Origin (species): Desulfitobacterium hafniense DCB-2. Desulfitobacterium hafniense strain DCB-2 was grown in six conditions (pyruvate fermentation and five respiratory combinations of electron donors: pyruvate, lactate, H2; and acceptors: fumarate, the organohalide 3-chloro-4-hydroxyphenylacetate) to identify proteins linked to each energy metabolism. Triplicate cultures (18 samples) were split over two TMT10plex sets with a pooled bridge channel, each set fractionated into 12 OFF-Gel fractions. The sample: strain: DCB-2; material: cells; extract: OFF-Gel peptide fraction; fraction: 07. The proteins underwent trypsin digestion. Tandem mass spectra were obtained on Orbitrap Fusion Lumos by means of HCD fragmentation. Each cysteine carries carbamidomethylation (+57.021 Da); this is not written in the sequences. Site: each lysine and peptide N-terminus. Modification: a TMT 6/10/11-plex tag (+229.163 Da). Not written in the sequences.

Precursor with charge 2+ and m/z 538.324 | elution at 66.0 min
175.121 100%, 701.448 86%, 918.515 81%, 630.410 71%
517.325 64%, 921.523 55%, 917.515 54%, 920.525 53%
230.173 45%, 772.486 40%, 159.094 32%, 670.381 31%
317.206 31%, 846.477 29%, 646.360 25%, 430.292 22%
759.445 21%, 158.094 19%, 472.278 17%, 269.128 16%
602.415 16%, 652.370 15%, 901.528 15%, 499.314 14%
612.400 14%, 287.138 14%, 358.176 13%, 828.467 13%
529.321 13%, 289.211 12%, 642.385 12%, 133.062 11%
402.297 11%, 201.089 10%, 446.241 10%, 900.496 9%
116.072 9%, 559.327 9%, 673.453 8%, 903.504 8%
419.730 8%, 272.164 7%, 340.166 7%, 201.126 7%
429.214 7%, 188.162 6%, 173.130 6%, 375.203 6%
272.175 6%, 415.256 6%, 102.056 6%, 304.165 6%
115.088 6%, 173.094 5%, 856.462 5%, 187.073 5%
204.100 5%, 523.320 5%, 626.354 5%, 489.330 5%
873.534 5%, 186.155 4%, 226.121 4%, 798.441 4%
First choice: SISLAAER, probability 60% / SISIAAER, probability 35%
I/L variants: identical fragment masses.
What each peak is for the leading candidate: y1 at 175.121 | b5 at 701.448 | b4 at 630.410 | b3 at 517.325 | intact tag at 230.173 | b6 at 772.486 | b1 at 317.206 | y6 at 646.360 | b2 at 430.292 | y7 at 759.445 | y1-NH3 at 158.094 | a4 at 602.415 | b7 at 901.528 | b3-H2O at 499.314 | b4-H2O at 612.400 | y2-NH3 at 287.138 | y3-NH3 at 358.176 | parent-H2O^2 at 529.321 | a1 at 289.211 | a2 at 402.297 | internal AE at 201.089 | y4 at 446.241 | y5 at 559.327 | a5 at 673.453 | internal SLA at 272.164 | internal IS at 201.126 | y4-NH3 at 429.214 | internal IS-CO at 173.130 | y3 at 375.203 | Imm-E at 102.056 | y2 at 304.165 | internal AE-CO at 173.094 | a3 at 489.330 | a7 at 873.534